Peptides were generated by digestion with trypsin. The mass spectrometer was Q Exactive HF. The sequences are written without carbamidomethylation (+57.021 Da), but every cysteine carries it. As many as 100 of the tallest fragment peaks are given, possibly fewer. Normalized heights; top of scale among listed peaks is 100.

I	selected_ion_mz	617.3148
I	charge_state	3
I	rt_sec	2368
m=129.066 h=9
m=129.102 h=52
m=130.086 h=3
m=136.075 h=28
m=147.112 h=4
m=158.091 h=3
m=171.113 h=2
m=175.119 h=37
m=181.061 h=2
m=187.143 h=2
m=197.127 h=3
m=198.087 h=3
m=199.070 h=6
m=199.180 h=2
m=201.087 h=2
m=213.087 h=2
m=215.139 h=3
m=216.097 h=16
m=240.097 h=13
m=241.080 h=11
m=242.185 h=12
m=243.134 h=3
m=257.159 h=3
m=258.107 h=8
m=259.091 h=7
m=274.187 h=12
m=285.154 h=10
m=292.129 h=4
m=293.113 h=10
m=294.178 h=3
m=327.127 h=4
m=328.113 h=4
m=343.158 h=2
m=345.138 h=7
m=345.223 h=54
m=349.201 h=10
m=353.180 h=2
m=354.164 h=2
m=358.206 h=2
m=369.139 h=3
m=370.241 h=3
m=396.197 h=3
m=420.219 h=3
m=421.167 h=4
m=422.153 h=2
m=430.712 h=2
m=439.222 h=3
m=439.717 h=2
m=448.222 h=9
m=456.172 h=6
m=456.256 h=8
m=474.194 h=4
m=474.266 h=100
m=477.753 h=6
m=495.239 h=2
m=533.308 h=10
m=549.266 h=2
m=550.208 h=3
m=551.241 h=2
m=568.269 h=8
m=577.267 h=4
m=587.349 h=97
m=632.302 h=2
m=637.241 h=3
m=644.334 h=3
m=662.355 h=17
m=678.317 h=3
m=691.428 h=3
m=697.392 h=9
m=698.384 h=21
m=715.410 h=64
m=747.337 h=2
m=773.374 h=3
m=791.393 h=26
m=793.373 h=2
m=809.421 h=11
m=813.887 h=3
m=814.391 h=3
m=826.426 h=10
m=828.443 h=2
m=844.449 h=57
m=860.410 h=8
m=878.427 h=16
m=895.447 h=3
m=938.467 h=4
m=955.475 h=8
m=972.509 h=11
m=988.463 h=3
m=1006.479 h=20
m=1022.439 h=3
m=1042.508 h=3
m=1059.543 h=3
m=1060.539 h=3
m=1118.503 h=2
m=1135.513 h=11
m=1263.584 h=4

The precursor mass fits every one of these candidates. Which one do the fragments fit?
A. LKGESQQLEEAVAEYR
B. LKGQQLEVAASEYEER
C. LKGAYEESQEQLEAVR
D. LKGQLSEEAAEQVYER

Choice C (LKGAYEESQEQLEAVR). b and y ions matched to peaks: 2 for A, 2 for B, 24 for C and 2 for D.

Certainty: 95%
Other candidates: KLGAYEESQEQLEAVR (prob. 5%)
Identified fragments, assuming the first: {"474.266": "y4", "587.349": "y5", "715.410": "y6", "844.449": "y7", "345.223": "y3", "175.119": "y1", "136.075": "imm. Y", "791.393": "b7", "698.384": "y6-NH3", "1006.479": "b9", "662.355": "b6", "216.097": "int. SQ", "878.427": "b8", "240.097": "int. QE-H2O", "242.185": "b2", "274.187": "y2", "241.080": "int. EE-H2O", "972.509": "y8", "1135.513": "b10", "293.113": "int. YE", "533.308": "b5", "349.201": "y6-H2O++", "697.392": "y6-H2O", "129.066": "int. GA", "258.107": "int. QE", "955.475": "y8-NH3", "456.256": "y4-H2O", "860.410": "b8-H2O", "568.269": "b10++", "259.091": "int. EE", "345.138": "int. ESQ", "477.753": "y8-H2O++", "327.127": "int. ESQ-H2O", "1263.584": "b11", "292.129": "int. GAY", "1060.539": "y9 M+1", "1059.543": "y9", "1042.508": "y9-NH3", "988.463": "b9-H2O", "294.178": "y5++", "396.197": "b7++", "257.159": "y2-NH3", "644.334": "b6-H2O", "198.087": "int. SQ-H2O", "215.139": "int. LE-CO", "158.091": "y1-NH3", "370.241": "b4", "243.134": "int. LE", "773.374": "b7-H2O", "422.153": "int. YEE", "1118.503": "b10-NH3", "439.717": "b8++", "358.206": "y6++", "430.712": "b8-H2O++", "201.087": "int. EA", "632.302": "b11++", "495.239": "b9-NH3++", "171.113": "int. AV"}